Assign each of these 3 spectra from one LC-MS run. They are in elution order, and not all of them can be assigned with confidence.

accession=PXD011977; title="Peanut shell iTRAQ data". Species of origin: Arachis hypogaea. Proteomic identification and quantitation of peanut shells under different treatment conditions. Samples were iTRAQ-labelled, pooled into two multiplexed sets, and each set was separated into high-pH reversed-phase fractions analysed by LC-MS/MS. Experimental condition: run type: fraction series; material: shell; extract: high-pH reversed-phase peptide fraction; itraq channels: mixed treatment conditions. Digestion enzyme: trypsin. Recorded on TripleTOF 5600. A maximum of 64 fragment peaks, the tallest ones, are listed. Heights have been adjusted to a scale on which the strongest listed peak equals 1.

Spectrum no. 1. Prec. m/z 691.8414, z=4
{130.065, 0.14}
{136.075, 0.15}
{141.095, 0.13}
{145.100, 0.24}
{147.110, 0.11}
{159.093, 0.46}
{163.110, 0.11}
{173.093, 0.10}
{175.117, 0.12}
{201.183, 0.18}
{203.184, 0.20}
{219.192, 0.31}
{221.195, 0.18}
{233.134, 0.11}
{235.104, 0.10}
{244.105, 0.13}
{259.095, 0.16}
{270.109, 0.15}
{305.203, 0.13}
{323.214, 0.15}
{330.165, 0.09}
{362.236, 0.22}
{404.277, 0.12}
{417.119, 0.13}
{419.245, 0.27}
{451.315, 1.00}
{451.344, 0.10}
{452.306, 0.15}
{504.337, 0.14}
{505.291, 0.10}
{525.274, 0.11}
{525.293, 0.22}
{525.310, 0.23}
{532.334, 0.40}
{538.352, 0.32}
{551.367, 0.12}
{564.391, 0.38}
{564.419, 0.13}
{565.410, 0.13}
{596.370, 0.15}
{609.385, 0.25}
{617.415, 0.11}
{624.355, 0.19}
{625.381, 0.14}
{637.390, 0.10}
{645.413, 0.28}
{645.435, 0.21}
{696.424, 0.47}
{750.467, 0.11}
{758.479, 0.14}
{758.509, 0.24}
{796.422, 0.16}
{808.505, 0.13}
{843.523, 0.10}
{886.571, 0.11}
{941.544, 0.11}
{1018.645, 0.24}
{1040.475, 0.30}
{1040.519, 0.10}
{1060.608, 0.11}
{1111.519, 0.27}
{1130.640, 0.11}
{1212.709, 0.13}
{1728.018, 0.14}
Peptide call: [iTRAQ8plex]-GYVGDEDATAQTLDSEGWLK[iTRAQ8plex] isolated at M+1 [0.75]; or [iTRAQ8plex]-GYVGDEDATAQ[Deamidated]TLDSEGWLK[iTRAQ8plex] [0.15]
A deamidated peptide is hard to tell from a heavier isotope of the unmodified one.
Source protein: 4-coumarate--CoA ligase-like (Ahy_A08g041244, A0A445C247)
Peak identities for the first candidate:
y1 451.315
y2 564.391
y3 750.467
b1 362.236
b2 525.293
b3 624.355
b5 796.422
b7 1040.475
b8 1111.519
a3 596.370
internal TLD 330.165
internal GDED 417.119
imm. Y 136.075
imm. W 159.093

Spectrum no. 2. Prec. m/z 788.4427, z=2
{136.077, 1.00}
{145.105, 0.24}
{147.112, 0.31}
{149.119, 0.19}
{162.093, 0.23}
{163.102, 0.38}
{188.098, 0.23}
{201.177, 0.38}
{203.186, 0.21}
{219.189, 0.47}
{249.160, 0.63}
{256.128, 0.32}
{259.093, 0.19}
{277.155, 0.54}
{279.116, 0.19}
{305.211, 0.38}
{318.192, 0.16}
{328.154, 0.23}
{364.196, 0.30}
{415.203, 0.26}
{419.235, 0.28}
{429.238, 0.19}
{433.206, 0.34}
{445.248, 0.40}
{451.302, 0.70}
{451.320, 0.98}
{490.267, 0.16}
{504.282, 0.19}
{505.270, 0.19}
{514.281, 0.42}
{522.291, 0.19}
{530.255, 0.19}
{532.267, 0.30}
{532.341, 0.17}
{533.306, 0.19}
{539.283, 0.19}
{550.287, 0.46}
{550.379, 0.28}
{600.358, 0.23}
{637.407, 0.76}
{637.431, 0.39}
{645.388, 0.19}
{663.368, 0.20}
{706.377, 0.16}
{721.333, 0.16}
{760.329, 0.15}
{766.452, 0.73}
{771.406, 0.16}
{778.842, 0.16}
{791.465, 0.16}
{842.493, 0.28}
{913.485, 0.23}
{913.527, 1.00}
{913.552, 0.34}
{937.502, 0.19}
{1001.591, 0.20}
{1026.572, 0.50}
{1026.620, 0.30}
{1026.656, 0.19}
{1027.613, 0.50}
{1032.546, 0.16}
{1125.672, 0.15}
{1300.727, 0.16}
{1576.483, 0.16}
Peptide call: YLSSVLFESVK[iTRAQ8plex] [0.99]
Formula: C67[13C]7H118N15[15N]O21
Theoretical neutral mass: 1574.8863 Da
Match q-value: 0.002
Residues the ladder does not order: Y1-L2
Peak identities:
y1 451.320
y2 550.379
y3 637.407
y4 766.452
y5 913.527
y6 1026.620
y7 1125.672
b2 277.155
b5 550.287
b6 663.368
b4-H2O 433.206
b5-H2O 532.267
a2 249.160
a5 522.291
imm. Y 136.077
tag ion 305.211

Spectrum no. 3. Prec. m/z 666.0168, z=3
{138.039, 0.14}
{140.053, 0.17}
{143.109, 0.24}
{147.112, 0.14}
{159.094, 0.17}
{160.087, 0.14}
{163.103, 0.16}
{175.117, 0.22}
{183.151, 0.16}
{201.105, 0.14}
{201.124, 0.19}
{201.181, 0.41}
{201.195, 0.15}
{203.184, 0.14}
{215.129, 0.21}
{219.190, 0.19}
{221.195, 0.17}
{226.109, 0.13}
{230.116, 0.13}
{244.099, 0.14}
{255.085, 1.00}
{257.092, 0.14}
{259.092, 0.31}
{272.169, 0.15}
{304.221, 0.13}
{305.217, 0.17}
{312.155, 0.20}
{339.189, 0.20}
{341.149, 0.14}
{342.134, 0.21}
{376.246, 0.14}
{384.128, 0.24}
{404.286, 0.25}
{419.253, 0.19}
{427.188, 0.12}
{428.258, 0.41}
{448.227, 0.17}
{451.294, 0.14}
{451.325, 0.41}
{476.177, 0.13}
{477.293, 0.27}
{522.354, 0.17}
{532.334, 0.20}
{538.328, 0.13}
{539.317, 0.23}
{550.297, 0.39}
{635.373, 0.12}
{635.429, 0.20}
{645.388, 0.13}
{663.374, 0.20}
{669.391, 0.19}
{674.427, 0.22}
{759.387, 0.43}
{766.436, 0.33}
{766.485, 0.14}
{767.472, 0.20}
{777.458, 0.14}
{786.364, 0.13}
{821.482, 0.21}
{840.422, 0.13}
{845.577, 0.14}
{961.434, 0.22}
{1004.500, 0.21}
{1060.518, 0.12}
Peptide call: [iTRAQ8plex]-VQAAFIVSDPVDWSR isolated at M+2 [0.99]
Formula: C84[13C]7H140N23[15N]O26
Theoretical neutral mass: 1993.0576 Da
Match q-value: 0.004
Residues the ladder does not order: S8-D9, P10-D12, W13-S14
Peak identities:
y1 175.117
y3 448.227
y6 759.387
y8 961.434
y9 1060.518
b1 404.286
b2 532.334
b4 674.427
b5 821.482
imm. W 159.094